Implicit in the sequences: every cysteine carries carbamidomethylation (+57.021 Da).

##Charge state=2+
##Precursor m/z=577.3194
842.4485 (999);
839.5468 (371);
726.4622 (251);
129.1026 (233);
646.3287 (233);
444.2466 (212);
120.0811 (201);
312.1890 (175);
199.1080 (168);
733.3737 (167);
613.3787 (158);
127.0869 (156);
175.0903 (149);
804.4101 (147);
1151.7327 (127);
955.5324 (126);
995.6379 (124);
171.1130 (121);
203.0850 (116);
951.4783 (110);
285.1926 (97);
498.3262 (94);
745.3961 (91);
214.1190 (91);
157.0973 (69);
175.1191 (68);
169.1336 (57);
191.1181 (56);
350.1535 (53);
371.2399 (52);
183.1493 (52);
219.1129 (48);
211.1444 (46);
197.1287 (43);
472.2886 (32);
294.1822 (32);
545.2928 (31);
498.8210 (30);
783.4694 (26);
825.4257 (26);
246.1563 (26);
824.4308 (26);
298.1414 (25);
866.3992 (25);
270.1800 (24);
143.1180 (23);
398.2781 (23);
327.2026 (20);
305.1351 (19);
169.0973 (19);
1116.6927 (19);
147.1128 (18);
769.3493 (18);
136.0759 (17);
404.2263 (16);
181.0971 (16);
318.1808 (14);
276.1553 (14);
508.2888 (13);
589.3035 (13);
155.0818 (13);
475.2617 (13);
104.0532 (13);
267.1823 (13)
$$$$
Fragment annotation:
  175.1191 y1+ +R
  246.1563 y2+ +A
  404.2263 y4+ +AS
  475.2617 y5+ +A
  589.3035 y6+ +N
  646.3287 y7+ +G
  745.3961 y8+ +V
  842.4485 y9+ +P
  955.5324 y10+ +L
  199.1080 b2+ +TP
  312.1890 b3+ +L
  824.4308 y9-H2O+
  825.4257 y9-NH3+
  181.0971 b2-H2O+
  294.1822 b3-H2O+
  171.1130 a2+
  129.1026 internal-VG-CO
  157.0973 internal-VG
  169.1336 internal-PV-CO
  183.1493 internal-PL-CO
  197.1287 internal-PV
  211.1444 internal-PL
Possible peptides: {"TPLPVGNAASAR": "very strong"}
PTMs: none
Precursor mass error: -0.8 ppm
Share of listed intensity explained: 45%
Bonds covered: 9 of 11
Residues whose order the peaks leave open: T1-P2, A9-S10

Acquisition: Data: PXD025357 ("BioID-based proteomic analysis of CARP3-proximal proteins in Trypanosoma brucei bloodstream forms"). In terms of species, the sample is from Trypanosoma brucei. The sample: material: cells; time: bloodstream form. Protease used: trypsin. Data acquired on Q Exactive. The software merged each recognised isotope cluster into one peak at charge 1.